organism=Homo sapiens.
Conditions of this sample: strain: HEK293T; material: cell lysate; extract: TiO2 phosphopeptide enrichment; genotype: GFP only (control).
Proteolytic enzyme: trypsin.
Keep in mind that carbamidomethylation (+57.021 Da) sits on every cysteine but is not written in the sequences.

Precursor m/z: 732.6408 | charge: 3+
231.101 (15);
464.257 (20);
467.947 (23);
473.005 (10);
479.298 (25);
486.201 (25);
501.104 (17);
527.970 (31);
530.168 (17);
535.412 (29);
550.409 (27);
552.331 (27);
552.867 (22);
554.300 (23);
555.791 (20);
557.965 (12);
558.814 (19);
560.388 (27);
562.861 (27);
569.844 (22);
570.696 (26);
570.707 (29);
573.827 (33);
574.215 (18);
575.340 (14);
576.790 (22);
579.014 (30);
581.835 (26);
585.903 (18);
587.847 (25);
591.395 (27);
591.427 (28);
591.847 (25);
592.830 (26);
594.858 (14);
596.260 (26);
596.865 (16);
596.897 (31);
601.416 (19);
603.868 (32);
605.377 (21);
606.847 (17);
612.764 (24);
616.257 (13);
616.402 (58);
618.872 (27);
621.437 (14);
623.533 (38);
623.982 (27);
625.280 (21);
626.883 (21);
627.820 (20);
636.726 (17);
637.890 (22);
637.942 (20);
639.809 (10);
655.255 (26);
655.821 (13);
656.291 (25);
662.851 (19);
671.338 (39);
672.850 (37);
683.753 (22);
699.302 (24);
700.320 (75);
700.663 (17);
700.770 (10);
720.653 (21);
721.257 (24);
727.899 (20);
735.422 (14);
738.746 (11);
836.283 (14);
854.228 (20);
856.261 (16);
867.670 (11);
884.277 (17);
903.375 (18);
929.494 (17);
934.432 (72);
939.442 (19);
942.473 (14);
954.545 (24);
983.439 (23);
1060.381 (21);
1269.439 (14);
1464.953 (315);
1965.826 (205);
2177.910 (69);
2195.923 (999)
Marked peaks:
y8^2: 464.257
y16: 1965.826
y16^2: 983.439
b2: 231.101
b7: 856.261
b9^2: 570.696
b10: 1269.439
b11^2: 683.753
y16-H3PO4^2: 934.432
b5-H3PO4: 530.168
b15-H2O^2: 903.375
p: 2195.923
Suggested sequence: TEDS(ph)DDIHFEPVVQMPEK [90%]
Mods: phosphorylation on S4
Molecular formula: C91H139N22O37PS
Mass error: -5.6 ppm
Cleavages seen: 5 of 17
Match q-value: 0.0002
Precursor neutral mass: 2194.901 Da
Order taken from the database: T1-E2, D3-I7, H8-F9, V12-K18